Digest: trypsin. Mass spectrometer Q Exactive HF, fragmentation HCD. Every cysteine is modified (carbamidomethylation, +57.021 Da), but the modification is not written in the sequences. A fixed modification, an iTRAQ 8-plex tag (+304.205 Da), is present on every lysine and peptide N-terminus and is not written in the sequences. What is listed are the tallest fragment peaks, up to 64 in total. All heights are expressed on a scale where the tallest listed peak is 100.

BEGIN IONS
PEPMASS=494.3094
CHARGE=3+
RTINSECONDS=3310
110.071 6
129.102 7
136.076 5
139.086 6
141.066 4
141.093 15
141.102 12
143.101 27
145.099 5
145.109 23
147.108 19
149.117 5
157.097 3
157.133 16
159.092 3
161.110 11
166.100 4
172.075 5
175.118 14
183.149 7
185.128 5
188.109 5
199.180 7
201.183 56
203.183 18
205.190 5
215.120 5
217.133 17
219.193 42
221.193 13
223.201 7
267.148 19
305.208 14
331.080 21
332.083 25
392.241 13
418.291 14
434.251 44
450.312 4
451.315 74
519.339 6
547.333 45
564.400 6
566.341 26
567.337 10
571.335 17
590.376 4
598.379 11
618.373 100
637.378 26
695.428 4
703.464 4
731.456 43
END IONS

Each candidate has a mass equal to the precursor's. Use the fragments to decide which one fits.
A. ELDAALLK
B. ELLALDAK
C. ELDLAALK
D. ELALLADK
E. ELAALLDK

D (ELALLADK).

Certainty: 99%
Interpreted peaks: b3 at 618.373, y1 at 451.315, b2 at 547.333, b1 at 434.251, b4 at 731.456, y3 at 637.378, y2 at 566.341, int. LA-28 at 157.133, whole tag at 305.208, a2 at 519.339, int. LA at 185.128, a3 at 590.376, a4 at 703.464